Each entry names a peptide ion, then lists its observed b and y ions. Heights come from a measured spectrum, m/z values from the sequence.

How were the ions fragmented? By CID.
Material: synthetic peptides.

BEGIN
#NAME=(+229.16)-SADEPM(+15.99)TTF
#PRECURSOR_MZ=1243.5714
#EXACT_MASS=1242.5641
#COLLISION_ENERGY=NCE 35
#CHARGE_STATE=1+
Mz 388.239 Int 5 b2
Mz 503.266 Int 85 b3
Mz 515.217 Int 3 y4
Mz 612.270 Int 7 y5
Mz 632.309 Int 100 b4
Mz 729.362 Int 4 b5
Mz 741.312 Int 2 y6
Mz 876.397 Int 9 b6
Mz 927.376 Int 1 y8
Mz 977.445 Int 14 b7
Mz 1078.492 Int 38 b8
END

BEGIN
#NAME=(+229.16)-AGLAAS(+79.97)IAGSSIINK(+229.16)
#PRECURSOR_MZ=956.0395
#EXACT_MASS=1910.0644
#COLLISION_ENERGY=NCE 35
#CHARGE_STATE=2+
Mz 301.207 Int 10 b1
Mz 358.229 Int 19 b2
Mz 376.276 Int 60 y1
Mz 471.313 Int 45 b3
Mz 474.290 Int 5 y7 2+
Mz 490.319 Int 46 y2
Mz 509.808 Int 1 y8 2+
Mz 542.350 Int 63 b4
Mz 566.350 Int 3 y9 2+
Mz 603.403 Int 43 y3
Mz 613.387 Int 56 b5
Mz 685.368 Int 5 y11 2+
Mz 716.487 Int 26 y4
Mz 720.887 Int 6 y12 2+
Mz 777.429 Int 6 y13 2+
Mz 780.385 Int 6 b6
Mz 803.519 Int 30 y5
Mz 805.939 Int 11 y14 2+
Mz 890.551 Int 38 y6
Mz 893.469 Int 44 b7
Mz 947.572 Int 31 y7
Mz 964.507 Int 11 b8
Mz 1018.609 Int 100 y8
Mz 1021.528 Int 14 b9
Mz 1108.560 Int 8 b10
Mz 1131.693 Int 73 y9
Mz 1195.592 Int 11 b11
Mz 1298.692 Int 16 y10
Mz 1308.676 Int 3 b12
Mz 1369.729 Int 8 y11
Mz 1421.760 Int 14 b13
Mz 1440.766 Int 9 y12
Mz 1535.803 Int 17 b14
Mz 1553.850 Int 5 y13
Mz 1610.872 Int 5 y14
END

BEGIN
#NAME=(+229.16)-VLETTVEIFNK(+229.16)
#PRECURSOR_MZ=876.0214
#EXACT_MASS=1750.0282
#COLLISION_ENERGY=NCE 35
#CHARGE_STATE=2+
Mz 329.239 Int 57 b1
Mz 376.276 Int 33 y1
Mz 442.323 Int 38 b2
Mz 489.795 Int 4 y6 2+
Mz 490.319 Int 42 y2
Mz 571.365 Int 75 b3
Mz 590.842 Int 6 y8 2+
Mz 637.387 Int 100 y3
Mz 655.364 Int 1 y9 2+
Mz 672.413 Int 34 b4
Mz 711.906 Int 7 y10 2+
Mz 750.471 Int 69 y4
Mz 773.461 Int 55 b5
Mz 879.514 Int 6 y5
Mz 978.582 Int 45 y6
Mz 1001.572 Int 88 b7
Mz 1079.630 Int 45 y7
Mz 1114.656 Int 60 b8
Mz 1180.677 Int 82 y8
Mz 1261.724 Int 27 b9
Mz 1309.720 Int 49 y9
Mz 1375.767 Int 18 b10
Mz 1422.804 Int 78 y10
END

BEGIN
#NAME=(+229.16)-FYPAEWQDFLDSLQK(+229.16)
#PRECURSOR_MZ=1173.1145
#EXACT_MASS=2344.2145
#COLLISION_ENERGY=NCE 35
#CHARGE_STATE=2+
Mz 376.276 Int 17 y1
Mz 377.239 Int 22 b1
Mz 504.334 Int 17 y2
Mz 540.302 Int 50 b2
Mz 617.418 Int 6 y3
Mz 704.450 Int 89 y4
Mz 708.392 Int 11 b4
Mz 819.477 Int 22 y5
Mz 837.434 Int 44 b5
Mz 903.467 Int 17 y13 2+
Mz 932.561 Int 17 y6
Mz 984.999 Int 100 y14 2+
Mz 1023.514 Int 22 b6
Mz 1079.630 Int 78 y7
Mz 1151.572 Int 28 b7
Mz 1194.657 Int 22 y8
Mz 1266.599 Int 67 b8
Mz 1322.715 Int 11 y9
Mz 1413.668 Int 17 b9
Mz 1508.795 Int 39 y10
Mz 1526.752 Int 11 b10
Mz 1637.837 Int 11 y11
Mz 1641.779 Int 56 b11
Mz 1708.874 Int 6 y12
Mz 1805.927 Int 61 y13
Mz 1968.990 Int 17 y14
Mz 1969.953 Int 17 b14
END

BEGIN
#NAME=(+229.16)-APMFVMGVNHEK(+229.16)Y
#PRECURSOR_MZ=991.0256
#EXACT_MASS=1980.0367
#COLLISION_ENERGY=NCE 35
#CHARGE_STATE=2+
Mz 301.207 Int 13 b1
Mz 398.260 Int 3 b2
Mz 509.780 Int 1 y6 2+
Mz 529.301 Int 9 b3
Mz 538.290 Int 2 y7 2+
Mz 539.339 Int 30 y2
Mz 603.811 Int 2 y8 2+
Mz 653.345 Int 6 y9 2+
Mz 657.338 Int 1 b10 2+
Mz 668.382 Int 19 y3
Mz 676.369 Int 29 b4
Mz 721.860 Int 2 b11 2+
Mz 726.879 Int 6 y10 2+
Mz 775.437 Int 34 b5
Mz 792.399 Int 6 y11 2+
Mz 805.441 Int 22 y4
Mz 840.926 Int 100 y12 2+
Mz 900.489 Int 80 b12 2+
Mz 906.478 Int 28 b6
Mz 919.484 Int 34 y5
Mz 963.499 Int 14 b7
Mz 1018.552 Int 7 y6
Mz 1062.568 Int 20 b8
Mz 1075.573 Int 45 y7
Mz 1176.611 Int 14 b9
Mz 1206.614 Int 41 y8
Mz 1305.682 Int 20 y9
Mz 1313.670 Int 8 b10
Mz 1442.712 Int 11 b11
Mz 1452.751 Int 7 y10
Mz 1583.791 Int 2 y11
Mz 1680.844 Int 35 y12
END

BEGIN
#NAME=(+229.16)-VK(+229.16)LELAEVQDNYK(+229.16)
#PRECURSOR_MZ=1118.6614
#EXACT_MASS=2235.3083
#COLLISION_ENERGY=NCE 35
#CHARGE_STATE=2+
Mz 329.239 Int 2 b1
Mz 376.276 Int 23 y1
Mz 539.339 Int 16 y2
Mz 556.876 Int 4 b6 2+
Mz 598.311 Int 1 y8 2+
Mz 621.397 Int 6 b7 2+
Mz 653.382 Int 89 y3
Mz 654.854 Int 13 y9 2+
Mz 670.931 Int 7 b8 2+
Mz 686.497 Int 26 b2
Mz 719.375 Int 2 y10 2+
Mz 734.961 Int 6 b9 2+
Mz 768.409 Int 14 y4
Mz 775.917 Int 1 y11 2+
Mz 792.474 Int 8 b10 2+
Mz 799.581 Int 29 b3
Mz 849.496 Int 19 b11 2+
Mz 896.468 Int 24 y5
Mz 928.623 Int 42 b4
Mz 931.027 Int 5 b12 2+
Mz 954.546 Int 32 y12 2+
Mz 995.536 Int 36 y6
Mz 1041.707 Int 81 b5
Mz 1124.578 Int 1 y7
Mz 1195.616 Int 27 y8
Mz 1241.787 Int 35 b7
Mz 1308.700 Int 30 y9
Mz 1340.855 Int 27 b8
Mz 1437.742 Int 10 y10
Mz 1468.914 Int 10 b9
Mz 1550.826 Int 17 y11
Mz 1583.941 Int 100 b10
Mz 1697.984 Int 5 b11
Mz 1861.047 Int 11 b12
Mz 1908.084 Int 12 y12
END

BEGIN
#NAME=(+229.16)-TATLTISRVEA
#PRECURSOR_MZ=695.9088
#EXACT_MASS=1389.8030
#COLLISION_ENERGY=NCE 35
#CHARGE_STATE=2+
Mz 331.218 Int 10 b1
Mz 402.255 Int 9 b2
Mz 474.267 Int 3 y4
Mz 503.303 Int 13 b3
Mz 530.803 Int 2 y10 2+
Mz 537.329 Int 50 b8 2+
Mz 561.299 Int 8 y5
Mz 586.864 Int 11 b9 2+
Mz 616.387 Int 19 b4
Mz 651.385 Int 100 b10 2+
Mz 674.383 Int 31 y6
Mz 717.434 Int 21 b5
Mz 775.431 Int 19 y7
Mz 830.518 Int 15 b6
Mz 888.515 Int 14 y8
Mz 917.551 Int 8 b7
Mz 989.563 Int 20 y9
Mz 1060.600 Int 21 y10
END

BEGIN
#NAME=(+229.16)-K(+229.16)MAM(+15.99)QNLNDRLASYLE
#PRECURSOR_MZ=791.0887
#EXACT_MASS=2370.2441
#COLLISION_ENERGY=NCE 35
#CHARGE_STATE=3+
Mz 395.257 Int 12 b3 2+
Mz 589.825 Int 25 b6 2+
Mz 695.361 Int 38 y6
Mz 703.388 Int 25 b8 2+
Mz 718.469 Int 25 b2
Mz 760.902 Int 38 b9 2+
Mz 851.462 Int 38 y7
Mz 931.013 Int 50 b12 2+
Mz 966.489 Int 12 y8
Mz 974.529 Int 38 b13 2+
Mz 1056.061 Int 100 b14 2+
Mz 1080.532 Int 50 y9
Mz 1112.603 Int 38 b15 2+
END

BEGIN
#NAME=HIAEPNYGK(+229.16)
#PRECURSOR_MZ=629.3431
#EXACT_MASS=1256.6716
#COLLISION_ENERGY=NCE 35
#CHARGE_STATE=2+
Mz 251.150 Int 65 b2
Mz 274.645 Int 7 b5 2+
Mz 322.187 Int 11 b3
Mz 376.276 Int 16 y1
Mz 404.232 Int 5 y5 2+
Mz 413.198 Int 4 b7 2+
Mz 433.297 Int 18 y2
Mz 441.709 Int 2 b8 2+
Mz 451.230 Int 85 b4
Mz 504.272 Int 5 y7 2+
Mz 548.283 Int 7 b5
Mz 560.814 Int 7 y8 2+
Mz 596.361 Int 15 y3
Mz 662.326 Int 2 b6
Mz 710.403 Int 7 y4
Mz 807.456 Int 100 y5
Mz 825.389 Int 5 b7
Mz 882.410 Int 2 b8
Mz 936.499 Int 15 y6
Mz 1007.536 Int 60 y7
END

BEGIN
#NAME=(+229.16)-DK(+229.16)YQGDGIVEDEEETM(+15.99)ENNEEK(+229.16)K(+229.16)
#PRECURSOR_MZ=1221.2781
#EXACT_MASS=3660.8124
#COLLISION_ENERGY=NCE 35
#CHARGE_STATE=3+
Mz 367.270 Int 4 y2 2+
Mz 376.276 Int 8 y1
Mz 431.792 Int 8 y3 2+
Mz 583.316 Int 17 b6 2+
Mz 610.356 Int 8 y6 2+
Mz 668.369 Int 8 b8 2+
Mz 674.877 Int 4 y7 2+
Mz 702.455 Int 8 b2
Mz 717.903 Int 12 b9 2+
Mz 733.534 Int 12 y2
Mz 782.425 Int 8 b10 2+
Mz 798.919 Int 8 y9 2+
Mz 839.938 Int 25 b11 2+
Mz 862.576 Int 8 y3
Mz 863.440 Int 8 y10 2+
Mz 865.518 Int 4 b3
Mz 904.459 Int 4 b12 2+
Mz 968.981 Int 8 b13 2+
Mz 991.619 Int 12 y4
Mz 992.483 Int 25 y12 2+
Mz 993.577 Int 12 b4
Mz 1033.502 Int 17 b14 2+
Mz 1049.996 Int 12 y13 2+
Mz 1050.598 Int 8 b5
Mz 1084.026 Int 8 b15 2+
Mz 1105.662 Int 12 y5
Mz 1114.517 Int 4 y14 2+
Mz 1157.543 Int 12 b16 2+
Mz 1164.052 Int 8 y15 2+
Mz 1165.625 Int 100 b6
Mz 1249.104 Int 58 y17 2+
Mz 1335.129 Int 8 y19 2+
Mz 1335.731 Int 12 b8
Mz 1348.747 Int 8 y7
Mz 1434.799 Int 4 b9
Mz 1495.783 Int 4 y8
Mz 1563.842 Int 12 b10
Mz 1643.779 Int 8 b22 2+
Mz 1659.318 Int 12 y22 2+
Mz 1678.869 Int 21 b11
Mz 1936.954 Int 8 b13
END

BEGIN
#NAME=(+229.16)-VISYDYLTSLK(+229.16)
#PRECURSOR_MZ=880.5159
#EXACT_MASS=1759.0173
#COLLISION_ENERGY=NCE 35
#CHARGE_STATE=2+
Mz 329.239 Int 30 b1
Mz 376.276 Int 30 y1
Mz 442.323 Int 27 b2
Mz 489.360 Int 14 y2
Mz 529.355 Int 19 b3
Mz 576.392 Int 28 y3
Mz 616.342 Int 7 y8 2+
Mz 659.858 Int 2 y9 2+
Mz 677.440 Int 37 y4
Mz 692.418 Int 10 b4
Mz 716.400 Int 4 y10 2+
Mz 790.524 Int 23 y5
Mz 807.445 Int 100 b5
Mz 953.587 Int 78 y6
Mz 970.508 Int 26 b6
Mz 1068.614 Int 23 y7
Mz 1083.592 Int 27 b7
Mz 1184.640 Int 12 b8
Mz 1231.677 Int 18 y8
Mz 1271.672 Int 5 b9
Mz 1318.709 Int 39 y9
Mz 1384.756 Int 4 b10
Mz 1431.793 Int 40 y10
END

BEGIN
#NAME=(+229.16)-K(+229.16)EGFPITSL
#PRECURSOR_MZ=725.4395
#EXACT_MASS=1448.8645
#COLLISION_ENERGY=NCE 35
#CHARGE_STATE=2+
Mz 320.182 Int 4 y3
Mz 460.784 Int 72 b4 2+
Mz 509.310 Int 56 b5 2+
Mz 530.318 Int 23 y5
Mz 565.852 Int 100 b6 2+
Mz 587.428 Int 11 b1
Mz 616.376 Int 71 b7 2+
Mz 659.892 Int 62 b8 2+
Mz 677.387 Int 4 y6
Mz 734.408 Int 2 y7
Mz 773.492 Int 10 b3
Mz 863.451 Int 1 y8
Mz 920.561 Int 70 b4
Mz 1130.697 Int 17 b6
Mz 1231.745 Int 2 b7
END

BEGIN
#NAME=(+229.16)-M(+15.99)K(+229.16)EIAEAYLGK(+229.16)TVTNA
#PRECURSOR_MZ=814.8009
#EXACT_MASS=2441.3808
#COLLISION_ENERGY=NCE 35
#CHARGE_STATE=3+
Mz 305.146 Int 7 y3
Mz 367.735 Int 2 b2 2+
Mz 377.206 Int 2 b1
Mz 404.214 Int 3 y4
Mz 432.257 Int 9 b3 2+
Mz 460.274 Int 3 y7 2+
Mz 488.799 Int 9 b4 2+
Mz 505.262 Int 3 y5
Mz 516.816 Int 5 y8 2+
Mz 524.317 Int 9 b5 2+
Mz 588.839 Int 24 b6 2+
Mz 598.348 Int 5 y9 2+
Mz 624.357 Int 60 b7 2+
Mz 633.866 Int 5 y10 2+
Mz 705.889 Int 64 b8 2+
Mz 733.906 Int 12 y12 2+
Mz 734.464 Int 14 b2
Mz 762.431 Int 100 b9 2+
Mz 790.448 Int 28 y13 2+
Mz 790.942 Int 38 b10 2+
Mz 854.970 Int 5 y14 2+
Mz 862.520 Int 16 y6
Mz 863.506 Int 17 b3
Mz 919.541 Int 67 y7
Mz 969.570 Int 33 b11 2+
Mz 976.590 Int 7 b4
Mz 1020.094 Int 64 b12 2+
Mz 1032.625 Int 31 y8
Mz 1033.599 Int 28 y15 2+
Mz 1047.627 Int 9 b5
Mz 1069.629 Int 88 b13 2+
Mz 1120.152 Int 34 b14 2+
Mz 1176.670 Int 3 b6
Mz 1195.688 Int 14 y9
Mz 1247.707 Int 3 b7
Mz 1266.725 Int 9 y10
Mz 1395.768 Int 3 y11
Mz 1410.770 Int 3 b8
Mz 1466.805 Int 3 y12
END

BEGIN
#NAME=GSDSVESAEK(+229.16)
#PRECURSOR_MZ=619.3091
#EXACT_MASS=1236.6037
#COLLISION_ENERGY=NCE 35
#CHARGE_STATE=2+
Mz 260.088 Int 1 b3
Mz 347.120 Int 4 b4
Mz 376.276 Int 72 y1
Mz 396.719 Int 1 y5 2+
Mz 446.188 Int 21 b5
Mz 489.769 Int 4 y7 2+
Mz 505.318 Int 100 y2
Mz 547.282 Int 10 y8 2+
Mz 575.231 Int 40 b6
Mz 576.355 Int 47 y3
Mz 590.798 Int 4 y9 2+
Mz 662.263 Int 16 b7
Mz 663.387 Int 76 y4
Mz 733.300 Int 43 b8
Mz 792.430 Int 81 y5
Mz 862.342 Int 26 b9
Mz 891.498 Int 7 y6
Mz 978.531 Int 1 y7
END